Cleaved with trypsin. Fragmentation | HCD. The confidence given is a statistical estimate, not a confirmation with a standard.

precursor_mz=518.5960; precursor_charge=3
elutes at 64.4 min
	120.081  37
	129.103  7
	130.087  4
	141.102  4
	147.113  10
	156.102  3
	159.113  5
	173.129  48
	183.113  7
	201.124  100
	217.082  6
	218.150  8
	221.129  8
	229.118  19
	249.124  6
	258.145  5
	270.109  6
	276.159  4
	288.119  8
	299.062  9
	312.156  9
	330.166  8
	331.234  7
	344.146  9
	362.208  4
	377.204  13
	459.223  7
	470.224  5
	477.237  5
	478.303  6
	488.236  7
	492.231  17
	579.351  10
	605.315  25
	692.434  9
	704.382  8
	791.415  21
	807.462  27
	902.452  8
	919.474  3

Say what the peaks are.
y1 +K (147.113) | y2 +E (276.159) | y3 +T (377.204) | y4 +D (492.231) | y5 +I (605.315) | y6 +V (704.382) | y7 +S (791.415) | y8 +Q (919.474) | b2 +SL (201.124) | b5 +ADT (488.236) | y1-H2O (129.103) | y1-NH3 (130.087) | y2-H2O (258.145) | y8-NH3 (902.452) | b2-H2O (183.113) | b5-H2O (470.224) | a2 (173.129) | internal DT (217.082) | internal TF-CO (221.129) | internal ID (229.118) | internal TF (249.124) | internal ADT-H2O (270.109) | internal ADT (288.119) | internal IDT-H2O (312.156) | internal IDT (330.166) | imm F (120.081)

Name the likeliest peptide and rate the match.
  SLADTFQSVIDTEK	0.99

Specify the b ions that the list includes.
b2 and b5.